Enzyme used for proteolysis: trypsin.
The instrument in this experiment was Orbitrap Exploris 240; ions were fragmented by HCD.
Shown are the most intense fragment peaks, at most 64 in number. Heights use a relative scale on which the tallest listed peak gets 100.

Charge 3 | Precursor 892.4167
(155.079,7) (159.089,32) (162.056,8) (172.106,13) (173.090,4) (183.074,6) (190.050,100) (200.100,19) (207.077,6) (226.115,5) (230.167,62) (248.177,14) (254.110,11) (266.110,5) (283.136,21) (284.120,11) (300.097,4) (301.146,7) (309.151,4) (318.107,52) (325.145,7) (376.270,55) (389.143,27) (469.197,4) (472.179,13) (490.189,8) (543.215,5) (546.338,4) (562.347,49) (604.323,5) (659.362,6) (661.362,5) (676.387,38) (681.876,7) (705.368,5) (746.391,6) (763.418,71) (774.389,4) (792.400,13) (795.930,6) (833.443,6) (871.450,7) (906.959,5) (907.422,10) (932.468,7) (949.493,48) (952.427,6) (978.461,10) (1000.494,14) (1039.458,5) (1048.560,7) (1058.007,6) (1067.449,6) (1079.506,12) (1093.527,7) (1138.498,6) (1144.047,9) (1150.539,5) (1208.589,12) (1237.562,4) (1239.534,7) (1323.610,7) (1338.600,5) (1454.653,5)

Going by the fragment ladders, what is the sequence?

The 3+ precursor ion, m/z 892.4167, has neutral mass 2674.228 Da.

Series: y; read from: C-terminus; start: water plus a proton (19.018):
y1 376.270: +357.252 = K(+229.16)
y2 562.347: +186.077 = W
y3 676.387: +114.040 = N
y4 763.418: +87.031 = S
y5 949.493: +186.075 = W
y6 1048.560: +99.067 = V
y7 1208.589: +160.029 = C(+57.02)
y8 1323.610: +115.021 = D
y9 1454.653: +131.043 = M
Last y ion to MH+: 1220.58 = a gap, left open

Take a proton (1.007) as the start and read the b series from the N-terminus:
b1 190.050: +189.043 = M(+15.99) with the terminal +42.01
b2 318.107: +128.057 = Q
b3 389.143: +71.036 = A
b4 490.189: +101.046 = T

Between the cleavages of b 490.189 and y 1454.653, by the precursor mass: 731.40 = a gap, left open

The steps fix [+42.0106]-M[+15.9949]QAT<gap 731.40>MDC[+57.0215]VWSNWK[+229.1629], where a mass stands for residues that they leave open.

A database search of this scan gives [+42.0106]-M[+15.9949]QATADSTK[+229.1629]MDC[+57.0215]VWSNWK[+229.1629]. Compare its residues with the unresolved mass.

731.40 = ADSTK[+229.1629] (calculated 731.402)
Calculated mass 2674.260 Da; observed 2674.228 Da.

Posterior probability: 0.99
Peak assignments:
190.05 b1
763.42 y4
230.17 intact tag
376.27 y1
318.11 b2
562.35 y2
949.49 y5
676.39 y3
159.09 immonium W
389.14 b3
283.14 QAT-H2O internal
200.10 QA internal
1000.49 y12++
472.18 b4-H2O
172.11 QA-CO internal
1208.59 y7
254.11 b2-CH4SO
1144.05 y15++
162.06 a1
490.19 b4
301.15 QAT internal
155.08 AT-H2O internal
1048.56 y6
932.47 y5-NH3
1323.61 y8
1093.53 y14++
325.15 b3-CH4SO
1058.01 y13++
746.39 y4-NH3
659.36 y3-NH3
604.32 K[+229.1629]MD internal
1454.65 y9
661.36 DSTK[+229.1629] internal
543.22 b5-H2O
705.37 TK[+229.1629]MD internal
300.10 b2-H2O
546.34 STK[+229.1629] internal
173.09 AT internal